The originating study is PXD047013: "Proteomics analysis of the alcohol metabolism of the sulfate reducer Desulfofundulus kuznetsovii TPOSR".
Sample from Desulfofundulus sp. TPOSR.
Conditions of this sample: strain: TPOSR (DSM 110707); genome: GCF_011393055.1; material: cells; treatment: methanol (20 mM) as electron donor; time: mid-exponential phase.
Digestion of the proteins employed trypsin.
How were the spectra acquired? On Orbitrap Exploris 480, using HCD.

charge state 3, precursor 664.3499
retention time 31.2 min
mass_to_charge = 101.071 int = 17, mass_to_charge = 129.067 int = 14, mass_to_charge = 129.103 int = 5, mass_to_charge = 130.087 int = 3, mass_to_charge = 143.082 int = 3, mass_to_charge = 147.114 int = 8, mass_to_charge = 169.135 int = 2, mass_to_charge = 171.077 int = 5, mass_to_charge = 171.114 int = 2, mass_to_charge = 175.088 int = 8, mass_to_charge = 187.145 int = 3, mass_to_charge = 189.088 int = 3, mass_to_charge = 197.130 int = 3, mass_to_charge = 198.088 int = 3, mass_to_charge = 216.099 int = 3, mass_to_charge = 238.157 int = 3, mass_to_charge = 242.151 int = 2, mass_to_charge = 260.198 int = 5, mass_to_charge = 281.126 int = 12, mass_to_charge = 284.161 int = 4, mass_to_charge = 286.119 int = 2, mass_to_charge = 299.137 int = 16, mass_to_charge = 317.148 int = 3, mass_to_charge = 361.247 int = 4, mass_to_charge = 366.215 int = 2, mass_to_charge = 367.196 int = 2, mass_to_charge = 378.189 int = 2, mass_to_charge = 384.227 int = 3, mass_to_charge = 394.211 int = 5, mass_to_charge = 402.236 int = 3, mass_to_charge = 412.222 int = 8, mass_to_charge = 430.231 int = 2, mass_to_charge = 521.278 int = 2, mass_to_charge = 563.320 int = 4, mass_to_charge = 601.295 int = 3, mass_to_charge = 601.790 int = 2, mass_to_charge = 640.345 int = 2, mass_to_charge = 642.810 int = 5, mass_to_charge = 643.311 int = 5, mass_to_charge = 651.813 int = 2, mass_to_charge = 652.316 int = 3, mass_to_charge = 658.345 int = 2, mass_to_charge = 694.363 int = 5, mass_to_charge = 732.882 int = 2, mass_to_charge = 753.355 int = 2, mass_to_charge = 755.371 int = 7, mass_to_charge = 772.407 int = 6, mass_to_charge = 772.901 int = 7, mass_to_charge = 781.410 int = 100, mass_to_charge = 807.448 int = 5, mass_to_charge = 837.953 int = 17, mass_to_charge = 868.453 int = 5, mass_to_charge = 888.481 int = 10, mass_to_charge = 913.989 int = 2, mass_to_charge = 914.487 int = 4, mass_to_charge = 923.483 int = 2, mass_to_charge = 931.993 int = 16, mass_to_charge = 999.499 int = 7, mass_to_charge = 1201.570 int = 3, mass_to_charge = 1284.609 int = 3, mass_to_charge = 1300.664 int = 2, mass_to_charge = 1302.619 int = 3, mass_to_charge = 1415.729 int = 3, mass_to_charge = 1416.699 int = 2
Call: GASTIPLRGSEDIMW[+15.9949]TIK
Reliability: about even, 55%
Could also be: GASTIPLRGSEDIM[+15.9949]WTIK, about even, 45%
Peak identities (top candidate): 147.114: y1, 260.198: y2, 361.247: y3, 563.320: y4, 694.363: y5, 807.448: y6, 732.882: y12²⁺, 781.410: y13²⁺, 837.953: y14²⁺, 888.481: y15²⁺, 931.993: y16²⁺, 129.067: b2, 216.099: b3, 317.148: b4, 430.231: b5, 129.103: y1-H2O, 130.087: y1-NH3, 772.407: y13-H2O²⁺, 772.901: y13-NH3²⁺, 198.088: b3-H2O, 299.137: b4-H2O, 412.222: b5-H2O, 640.345: b13-H2O²⁺, 101.071: a2, 402.236: a5, 658.345: parent-H2O³⁺, 171.077: int. ST-H2O, 189.088: int. ST